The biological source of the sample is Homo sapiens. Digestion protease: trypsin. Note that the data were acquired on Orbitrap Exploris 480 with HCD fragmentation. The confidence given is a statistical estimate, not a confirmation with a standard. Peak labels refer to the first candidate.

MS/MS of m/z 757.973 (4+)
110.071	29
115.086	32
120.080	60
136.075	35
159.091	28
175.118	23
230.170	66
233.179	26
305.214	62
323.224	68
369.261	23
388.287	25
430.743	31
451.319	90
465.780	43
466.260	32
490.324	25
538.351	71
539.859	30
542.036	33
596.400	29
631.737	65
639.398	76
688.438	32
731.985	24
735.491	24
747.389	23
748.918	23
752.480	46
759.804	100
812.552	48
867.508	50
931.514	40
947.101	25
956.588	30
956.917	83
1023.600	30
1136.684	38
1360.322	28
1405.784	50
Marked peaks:
ion	m/z
y1	451.319
y2	538.351
y3	639.398
y4	752.480
y5	867.508
y7	1023.600
y8	1136.684
y11	1405.784
b1++	369.261
b3++	490.324
b4++	539.859
b5++	596.400
b6++	812.552
b6+++	542.036
b9++	947.101
b9+++	631.737
b11+++	688.438
b13+++	759.804
whole tag	305.214
Potential peptides:
1) [TMTpro]-K[TMTpro]IEVIK[TMTpro]PGDLGVDLTSK[TMTpro] (prob. 99%)
PTMs: a TMTpro tag on the N-terminus, a TMTpro tag on K1, a TMTpro tag on K6 and a TMTpro tag on K17
Formula: C113[13C]28H242N24[15N]8O38
Backbone bonds with an ion: 13 of 16
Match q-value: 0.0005
Source protein: Electron transfer flavoprotein subunit beta (ETFB, P38117)
Location: 205-221
Species: Homo sapiens
Residues the ladder does not order: I2-E3, P7-D9